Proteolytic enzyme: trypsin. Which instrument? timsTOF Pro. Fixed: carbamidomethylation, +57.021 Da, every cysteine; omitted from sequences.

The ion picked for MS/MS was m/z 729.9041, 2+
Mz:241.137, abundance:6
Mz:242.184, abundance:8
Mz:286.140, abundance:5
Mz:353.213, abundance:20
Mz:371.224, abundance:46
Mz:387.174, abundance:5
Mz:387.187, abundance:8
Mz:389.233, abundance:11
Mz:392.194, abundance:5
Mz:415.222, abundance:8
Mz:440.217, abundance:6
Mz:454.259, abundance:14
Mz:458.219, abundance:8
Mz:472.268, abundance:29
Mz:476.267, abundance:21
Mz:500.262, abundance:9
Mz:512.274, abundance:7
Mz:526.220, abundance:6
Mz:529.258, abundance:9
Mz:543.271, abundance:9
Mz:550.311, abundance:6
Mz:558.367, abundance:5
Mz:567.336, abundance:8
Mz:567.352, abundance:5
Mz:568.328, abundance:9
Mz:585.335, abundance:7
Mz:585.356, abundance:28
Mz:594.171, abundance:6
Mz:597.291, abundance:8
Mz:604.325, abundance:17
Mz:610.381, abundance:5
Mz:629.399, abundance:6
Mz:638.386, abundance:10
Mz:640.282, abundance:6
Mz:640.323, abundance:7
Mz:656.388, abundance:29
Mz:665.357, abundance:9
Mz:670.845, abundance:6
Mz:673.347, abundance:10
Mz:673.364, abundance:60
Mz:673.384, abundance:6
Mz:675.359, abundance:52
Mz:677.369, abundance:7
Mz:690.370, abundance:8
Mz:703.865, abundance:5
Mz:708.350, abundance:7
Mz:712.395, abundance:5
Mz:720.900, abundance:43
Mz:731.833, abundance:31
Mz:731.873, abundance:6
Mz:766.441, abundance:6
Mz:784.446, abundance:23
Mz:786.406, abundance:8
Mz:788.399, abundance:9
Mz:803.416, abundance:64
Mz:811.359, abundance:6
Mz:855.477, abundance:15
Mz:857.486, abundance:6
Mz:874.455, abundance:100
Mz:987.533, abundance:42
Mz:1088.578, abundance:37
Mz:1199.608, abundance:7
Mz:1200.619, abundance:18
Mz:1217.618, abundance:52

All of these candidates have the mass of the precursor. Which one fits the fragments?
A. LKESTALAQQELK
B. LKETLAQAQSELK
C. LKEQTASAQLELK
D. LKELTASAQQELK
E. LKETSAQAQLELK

B. Matched b and y ions stand at 7 for A, 18 for B, 8 for C, 11 for D and 10 for E.

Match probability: 99%
Peak labels:
y3 389.233
y4 476.267
y5 604.325
y6 675.359
y7 803.416
y8 874.455
y9 987.533
y10 1088.578
y11 1217.618
y12(2+) 673.364
b2 242.184
b3 371.224
b4 472.268
b5 585.356
b6 656.388
b7 784.446
b8 855.477
b11 1199.608
b3-H2O 353.213
b4-H2O 454.259
b5-H2O 567.352
b5-NH3 568.328
b6-H2O 638.386
b7-H2O 766.441
parent-H2O(2+) 720.900
int(QSEL) 458.219